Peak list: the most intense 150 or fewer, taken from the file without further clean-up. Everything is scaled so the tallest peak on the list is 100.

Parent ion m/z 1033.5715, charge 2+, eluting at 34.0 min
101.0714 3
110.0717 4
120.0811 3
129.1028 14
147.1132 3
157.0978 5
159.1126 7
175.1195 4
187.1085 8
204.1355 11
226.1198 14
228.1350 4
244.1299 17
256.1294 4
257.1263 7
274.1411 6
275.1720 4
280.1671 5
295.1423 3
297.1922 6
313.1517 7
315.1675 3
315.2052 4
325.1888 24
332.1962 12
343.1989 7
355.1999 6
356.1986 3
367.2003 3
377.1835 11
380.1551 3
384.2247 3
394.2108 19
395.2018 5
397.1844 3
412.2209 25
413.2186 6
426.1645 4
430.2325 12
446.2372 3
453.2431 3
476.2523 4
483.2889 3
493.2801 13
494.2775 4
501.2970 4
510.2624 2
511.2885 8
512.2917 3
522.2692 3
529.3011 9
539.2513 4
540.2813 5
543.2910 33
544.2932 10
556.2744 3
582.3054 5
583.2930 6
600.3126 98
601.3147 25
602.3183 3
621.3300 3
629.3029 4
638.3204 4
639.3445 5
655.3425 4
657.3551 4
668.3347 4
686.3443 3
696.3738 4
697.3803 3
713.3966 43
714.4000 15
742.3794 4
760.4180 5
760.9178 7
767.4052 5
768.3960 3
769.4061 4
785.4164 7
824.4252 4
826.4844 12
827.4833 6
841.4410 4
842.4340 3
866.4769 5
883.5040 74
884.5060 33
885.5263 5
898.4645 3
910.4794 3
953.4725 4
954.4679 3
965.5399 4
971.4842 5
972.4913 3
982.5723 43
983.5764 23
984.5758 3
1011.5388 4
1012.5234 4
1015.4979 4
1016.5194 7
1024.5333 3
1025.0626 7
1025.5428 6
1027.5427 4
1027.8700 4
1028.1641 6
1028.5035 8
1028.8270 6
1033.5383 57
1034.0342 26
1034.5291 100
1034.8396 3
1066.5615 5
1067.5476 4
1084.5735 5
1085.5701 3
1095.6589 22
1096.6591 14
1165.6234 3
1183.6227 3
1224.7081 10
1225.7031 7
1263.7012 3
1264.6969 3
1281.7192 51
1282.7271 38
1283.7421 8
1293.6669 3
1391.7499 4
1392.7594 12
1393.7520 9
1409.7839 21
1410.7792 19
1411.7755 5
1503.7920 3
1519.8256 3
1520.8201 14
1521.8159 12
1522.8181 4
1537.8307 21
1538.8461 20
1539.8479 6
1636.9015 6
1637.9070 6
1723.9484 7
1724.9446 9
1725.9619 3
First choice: GVSVSVQQGEIVGLLGPNGAGK, 99%
Modified residues: none | Molecular formula: C89H152N26O30 | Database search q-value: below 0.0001 | Protein match: ABC transporter, ATP-binding protein (DVU_1627, Q72BK8) | Residues: 22-43 | Protein's organism: Nitratidesulfovibrio vulgaris | Residues the ladder does not order: G1-V2
Labelled peaks:
101.0714: immonium Q
129.1028: a2
147.1132: y1
157.0978: b2
187.1085: y2-NH3
204.1355: y2
226.1198: b3-H2O
228.1350: int. VQ
244.1299: b3
256.1294: int. SVS-H2O
257.1263: int. QQ
274.1411: int. SVS
275.1720: y3
315.1675: y4-NH3
315.2052: a4
325.1888: b4-H2O
332.1962: y4
343.1989: b4
397.1844: int. PNGAG
412.2209: b5-H2O
413.2186: int. VQQG
430.2325: b5
446.2372: y5
511.2885: b6-H2O
512.2917: b6-H2O 13C
529.3011: b6
543.2910: y6
544.2932: y6 13C
583.2930: y7-NH3
600.3126: y7
601.3147: y7 13C
602.3183: y7 13C2
639.3445: b7-H2O
657.3551: b7
696.3738: y8-NH3
697.3803: y8-NH3 13C
713.3966: y8
714.4000: y8 13C
760.4180: y16-H2O++
760.9178: y16-NH3++
767.4052: b8-H2O
768.3960: b8-NH3
785.4164: b8
824.4252: b9-H2O
826.4844: y9
827.4833: y9 13C
842.4340: b9
866.4769: y10-NH3
883.5040: y10
884.5060: y10 13C
953.4725: b10-H2O
954.4679: b10-H2O 13C
965.5399: y11-NH3
971.4842: b10
972.4913: b10 13C
982.5723: y11
983.5764: y11 13C
984.5758: y11 13C2
1025.0626: p-NH3++
1066.5615: b11-H2O
1067.5476: b11-NH3
1084.5735: b11
1085.5701: b11 13C
1095.6589: y12
1096.6591: y12 13C
1165.6234: b12-H2O
1183.6227: b12
1224.7081: y13
1225.7031: y13 13C
1263.7012: y14-H2O
1264.6969: y14-H2O 13C
1281.7192: y14
1282.7271: y14 13C
1392.7594: y15-NH3
1393.7520: y15-NH3 13C
1409.7839: y15
1410.7792: y15 13C
1411.7755: y15 13C2
1519.8256: y16-H2O
1520.8201: y16-NH3
1521.8159: y16-NH3 13C
1522.8181: y16-NH3 13C2
1537.8307: y16
1538.8461: y16 13C
1539.8479: y16 13C2
1636.9015: y17
1637.9070: y17 13C
1723.9484: y18
1724.9446: y18 13C
1725.9619: y18 13C2

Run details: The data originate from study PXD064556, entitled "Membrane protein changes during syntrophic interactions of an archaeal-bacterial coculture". Species listed for the study: Nitratidesulfovibrio vulgaris str. Hildenborough and Methanococcus maripaludis S2. Experimental condition: material: whole cells; medium: CCMA medium, anaerobic, 37 °C; time: stationary phase. The digest was prepared with trypsin. Instrument: Orbitrap Exploris 480, HCD.